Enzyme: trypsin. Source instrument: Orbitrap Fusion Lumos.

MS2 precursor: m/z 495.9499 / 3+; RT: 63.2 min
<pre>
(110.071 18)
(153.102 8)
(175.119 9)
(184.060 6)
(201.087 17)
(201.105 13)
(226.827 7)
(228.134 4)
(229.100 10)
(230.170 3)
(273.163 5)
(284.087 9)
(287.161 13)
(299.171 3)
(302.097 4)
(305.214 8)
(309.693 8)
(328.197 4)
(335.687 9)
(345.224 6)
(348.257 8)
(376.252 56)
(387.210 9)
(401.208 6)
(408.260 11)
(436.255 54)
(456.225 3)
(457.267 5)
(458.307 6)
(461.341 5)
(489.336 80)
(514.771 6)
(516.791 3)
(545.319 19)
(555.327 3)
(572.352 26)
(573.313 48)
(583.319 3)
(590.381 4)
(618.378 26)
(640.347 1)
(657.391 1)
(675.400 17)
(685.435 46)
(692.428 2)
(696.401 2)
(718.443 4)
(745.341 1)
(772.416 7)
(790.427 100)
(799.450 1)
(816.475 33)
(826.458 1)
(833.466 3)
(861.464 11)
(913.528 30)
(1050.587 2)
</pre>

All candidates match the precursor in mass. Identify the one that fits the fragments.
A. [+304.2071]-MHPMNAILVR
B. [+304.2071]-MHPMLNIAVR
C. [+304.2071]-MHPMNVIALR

[+304.2071]-MHPMLNIAVR, option B. Per candidate, the matched b and y ions number 11 for A, 15 for B and 11 for C.

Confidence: confident
Interpreted peaks: 110.071 is H immonium, 175.119 is y1, 201.105 is int. PM-28, 228.134 is int. LN, 229.100 is int. PM, 287.161 is b2^2+, 299.171 is int. NIA, 305.214 is whole tag, 328.197 is y3-17, 335.687 is b3^2+, 345.224 is y3, 401.208 is b4^2+, 408.260 is a1, 436.255 is b1, 456.225 is int. PMLN, 457.267 is y8^2+, 458.307 is y4, 514.771 is b6^2+, 545.319 is a2, 555.327 is y5-17, 572.352 is y5, 573.313 is b2, 640.347 is int. PMLNIA, 685.435 is y6, 799.450 is y7-17, 816.475 is y7, 913.528 is y8, 1050.587 is y9